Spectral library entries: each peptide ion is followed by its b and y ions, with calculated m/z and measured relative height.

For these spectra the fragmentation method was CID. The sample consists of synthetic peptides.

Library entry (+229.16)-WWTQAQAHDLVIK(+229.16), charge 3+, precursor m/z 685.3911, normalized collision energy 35
m/z 376.28 (420) (y1)
m/z 416.25 (80) (b1)
m/z 477.30 (160) (y6²⁺)
m/z 489.36 (999) (y2)
m/z 512.82 (60) (y7²⁺)
m/z 576.85 (10) (y8²⁺)
m/z 588.43 (649) (y3)
m/z 602.33 (70) (b2)
m/z 612.37 (40) (y9²⁺)
m/z 619.82 (260) (b8²⁺)
m/z 677.33 (440) (b9²⁺)
m/z 701.51 (529) (y4)
m/z 703.38 (60) (b3)
m/z 726.92 (20) (y11²⁺)
m/z 733.87 (649) (b10²⁺)
m/z 783.41 (539) (b11²⁺)
m/z 816.54 (549) (y5)
m/z 819.96 (100) (y12²⁺)
m/z 831.44 (150) (b4)
m/z 902.47 (130) (b5)
m/z 953.60 (150) (y6)
m/z 1024.64 (50) (y7)
m/z 1030.53 (220) (b6)
m/z 1101.57 (380) (b7)
m/z 1152.69 (10) (y8)

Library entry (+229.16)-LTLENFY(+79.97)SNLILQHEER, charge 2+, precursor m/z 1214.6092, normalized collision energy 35
m/z 343.25 (60) (b1)
m/z 433.20 (90) (y3)
m/z 444.30 (190) (b2)
m/z 519.29 (10) (y8²⁺)
m/z 557.39 (280) (b3)
m/z 570.26 (400) (y4)
m/z 576.31 (20) (y9²⁺)
m/z 686.43 (679) (b4)
m/z 698.32 (320) (y5)
m/z 741.34 (30) (y11²⁺)
m/z 800.47 (310) (b5)
m/z 811.41 (989) (y6)
m/z 814.88 (120) (y12²⁺)
m/z 871.90 (20) (y13²⁺)
m/z 924.49 (420) (y7)
m/z 936.42 (40) (y14²⁺)
m/z 947.54 (340) (b6)
m/z 992.96 (30) (y15²⁺)
m/z 998.51 (70) (b14²⁺)
m/z 1037.57 (420) (y8)
m/z 1043.49 (280) (y16²⁺)
m/z 1063.03 (110) (b15²⁺)
m/z 1127.55 (240) (b16²⁺)
m/z 1151.62 (999) (y9)
m/z 1190.57 (260) (b7)
m/z 1238.65 (440) (y10)
m/z 1277.60 (100) (b8)
m/z 1391.64 (140) (b9)
m/z 1481.68 (180) (y11)
m/z 1504.73 (250) (b10)
m/z 1617.81 (480) (b11)
m/z 1628.75 (250) (y12)
m/z 1730.90 (240) (b12)
m/z 1742.79 (250) (y13)
m/z 1858.96 (200) (b13)
m/z 1871.83 (100) (y14)
m/z 1984.92 (150) (y15)
m/z 1996.01 (60) (b14)

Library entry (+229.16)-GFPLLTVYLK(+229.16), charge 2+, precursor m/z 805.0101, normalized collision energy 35
m/z 287.19 (180) (b1)
m/z 376.28 (300) (y1)
m/z 434.26 (569) (b2)
m/z 489.36 (200) (y2)
m/z 531.31 (50) (b3)
m/z 588.38 (30) (y8²⁺)
m/z 644.40 (300) (b4)
m/z 652.42 (490) (y3)
m/z 661.92 (60) (y9²⁺)
m/z 751.49 (250) (y4)
m/z 757.48 (370) (b5)
m/z 852.54 (450) (y5)
m/z 858.53 (160) (b6)
m/z 957.60 (190) (b7)
m/z 965.62 (170) (y6)
m/z 1078.71 (60) (y7)
m/z 1120.66 (190) (b8)
m/z 1175.76 (999) (y8)
m/z 1233.74 (180) (b9)
m/z 1322.83 (50) (y9)